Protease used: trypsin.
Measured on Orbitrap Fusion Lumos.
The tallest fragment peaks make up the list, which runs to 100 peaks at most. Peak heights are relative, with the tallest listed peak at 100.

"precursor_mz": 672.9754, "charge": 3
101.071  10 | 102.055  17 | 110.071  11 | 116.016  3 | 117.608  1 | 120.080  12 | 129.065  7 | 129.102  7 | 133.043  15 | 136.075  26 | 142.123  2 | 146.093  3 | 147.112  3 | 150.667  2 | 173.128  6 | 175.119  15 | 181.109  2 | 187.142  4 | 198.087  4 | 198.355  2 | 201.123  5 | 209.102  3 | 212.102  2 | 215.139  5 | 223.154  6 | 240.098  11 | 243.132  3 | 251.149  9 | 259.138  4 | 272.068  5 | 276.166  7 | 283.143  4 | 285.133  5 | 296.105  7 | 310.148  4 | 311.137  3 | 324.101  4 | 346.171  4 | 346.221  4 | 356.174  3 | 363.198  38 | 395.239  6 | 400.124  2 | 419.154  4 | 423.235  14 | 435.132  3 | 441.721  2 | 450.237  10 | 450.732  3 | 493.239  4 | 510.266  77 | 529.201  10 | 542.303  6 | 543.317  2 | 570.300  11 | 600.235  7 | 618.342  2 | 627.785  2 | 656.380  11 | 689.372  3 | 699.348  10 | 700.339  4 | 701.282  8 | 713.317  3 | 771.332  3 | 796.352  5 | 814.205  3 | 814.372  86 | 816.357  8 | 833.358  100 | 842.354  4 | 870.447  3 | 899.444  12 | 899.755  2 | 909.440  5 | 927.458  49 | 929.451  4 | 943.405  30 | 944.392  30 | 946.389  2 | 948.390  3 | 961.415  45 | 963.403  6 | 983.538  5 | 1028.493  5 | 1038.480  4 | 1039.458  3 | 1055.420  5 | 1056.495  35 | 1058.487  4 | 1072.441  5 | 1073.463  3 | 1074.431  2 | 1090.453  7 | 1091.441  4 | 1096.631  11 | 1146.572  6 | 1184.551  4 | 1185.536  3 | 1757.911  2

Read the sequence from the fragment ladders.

Precursor: m/z 672.9754; charge: 3+; neutral mass: 2015.904 Da.

The y-ion series, read from the C-terminus, with a start of 19.018 (water plus a proton):
y1 175.119: +156.101 = R
y2 276.166: +101.047 = T
y3 363.198: +87.032 = S
y4 510.266: +147.068 = F
y6 833.358: +323.092 = tentatively C(+57.02) + Y, order unknown
y7 961.415: +128.057 = Q
y8 1090.453: +129.038 = E
From the final y ion to the whole peptide (MH+): 926.46 = an unresolved gap

The b ladder begins at 1.007 (a proton) and is read from the N-terminus:
b2 215.139: +214.132 = tentatively L/I + T, order unknown
b4 423.235: +208.096 = tentatively A + H, order unknown
b5 570.300: +147.065 = F
b6 699.348: +129.048 = E
b7 814.372: +115.024 = D
b8 927.458: +113.086 = L/I
b9 1056.495: +129.037 = E
b10 1184.551: +128.056 = Q

From these steps alone: (214.132 Da)(208.096 Da)FEDLEQ(323.092 Da)FSTR. L stands for leucine or isoleucine, which have the same mass.

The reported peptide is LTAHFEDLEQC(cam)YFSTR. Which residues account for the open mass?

214.132 Da is LT, whose residues add up to 214.132.
208.096 Da is AH, whose residues add up to 208.096.
323.092 Da is C(cam)Y, whose residues add up to 323.094.
The peptide's calculated mass is 2015.905 Da.

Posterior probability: 0.99
Fragment assignments:
101.071	imm. Q
102.055	imm. E
110.071	imm. H
120.080	imm. F
133.043	imm. C(cam)
136.075	imm. Y
175.119	y1+
181.109	internal AH-CO
187.142	a2+
209.102	internal AH
215.139	b2+
243.132	internal LE
259.138	y2-NH3+
276.166	y2+
283.143	internal YF-CO
285.133	internal HF
296.105	internal C(cam)Y-CO
310.148	internal TAH
311.137	internal YF
324.101	internal C(cam)Y
346.171	y3-NH3+
356.174	internal AHF
363.198	y3+
395.239	a4+
423.235	b4+
493.239	y4-NH3+
510.266	y4+
529.201	internal HFED
570.300	b5+
699.348	b6+
796.352	b7-H2O+
814.372	b7+
833.358	y6+
909.440	b8-H2O+
927.458	b8+
943.405	y7-H2O+
944.392	y7-NH3+
961.415	y7+
1038.480	b9-H2O+
1056.495	b9+
1072.441	y8-H2O+
1090.453	y8+
1184.551	b10+
1185.536	y9-H2O+